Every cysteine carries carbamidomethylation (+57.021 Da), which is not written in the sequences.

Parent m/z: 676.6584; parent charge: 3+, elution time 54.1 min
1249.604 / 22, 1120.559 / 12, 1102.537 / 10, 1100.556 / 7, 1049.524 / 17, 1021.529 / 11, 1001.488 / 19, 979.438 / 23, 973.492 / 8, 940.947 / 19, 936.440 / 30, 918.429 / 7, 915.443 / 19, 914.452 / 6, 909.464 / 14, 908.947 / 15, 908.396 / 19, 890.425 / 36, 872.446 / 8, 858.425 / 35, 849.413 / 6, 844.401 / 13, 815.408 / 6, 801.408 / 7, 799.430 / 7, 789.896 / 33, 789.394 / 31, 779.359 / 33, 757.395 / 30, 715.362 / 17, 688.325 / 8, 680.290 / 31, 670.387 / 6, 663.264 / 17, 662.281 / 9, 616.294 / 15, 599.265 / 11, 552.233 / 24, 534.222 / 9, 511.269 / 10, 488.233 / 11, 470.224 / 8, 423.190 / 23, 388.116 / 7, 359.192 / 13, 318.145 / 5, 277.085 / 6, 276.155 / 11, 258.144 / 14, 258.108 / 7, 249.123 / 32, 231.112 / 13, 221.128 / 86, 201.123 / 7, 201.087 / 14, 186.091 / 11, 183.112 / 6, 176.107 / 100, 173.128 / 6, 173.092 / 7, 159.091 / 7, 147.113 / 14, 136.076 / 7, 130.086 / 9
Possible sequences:
1) FTSDLRESIAEVQEM[Oxidation]EK: almost certain, 99%
Modified residues: oxidation on M15; Elemental formula: C85H138N22O33S; Precursor mass error: +0.8 ppm; Matched intensity: 75%; Backbone bonds with an ion: 13 of 16; From protein: IQ motif and SEC7 domain-containing protein 2 (Iqsec2, Q5DU25); Species: Mus musculus; Observed mass: 2026.953 Da
Peaks accounted for: 130.086: y1-NH3 | 147.113: y1 | 173.092: int AE-CO | 173.128: int SI-CO | 183.112: int SI-H2O | 201.087: int AE | 201.123: int SI | 221.128: a2 | 231.112: b2-H2O | 249.123: b2 | 258.108: int QE | 258.144: y2-H2O | 276.155: y2 | 277.085: int EM[Oxidation] | 318.145: b3-H2O | 359.192: y3-CH4SO | 423.190: y3 | 488.233: y4-CH4SO | 534.222: y4-H2O | 552.233: y4 | 616.294: b11-H2O 2+ | 662.281: y5-H2O | 663.264: y5-NH3 | 680.290: y5 | 715.362: y6-CH4SO | 757.395: y13-CH4SO 2+ | 779.359: y6 | 789.394: y13 2+ | 789.896: y13 2+ isotope | 844.401: y7-CH4SO | 849.413: b7 | 858.425: y15-CH4SO 2+ | 890.425: y15 2+ | 908.396: y7 | 908.947: y16-CH4SO 2+ | 915.443: y8-CH4SO | 918.429: b8-H2O | 936.440: b8 | 940.947: y16 2+ | 979.438: y8 | 1021.529: a9 | 1049.524: b9 | 1120.559: b10 | 1249.604: b11

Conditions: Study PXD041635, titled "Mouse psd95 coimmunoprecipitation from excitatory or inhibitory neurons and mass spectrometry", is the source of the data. Species sampled: Mus musculus. The sample: genotype: PSD95-GFP knock-in, Cre in CaMKII excitatory neurons; neuron type: excitatory; extract: GFP nanobody pull-down of PSD95 complexes. The peptides result from digestion with trypsin. Instrument used: LTQ. Fragmentation used: HCD.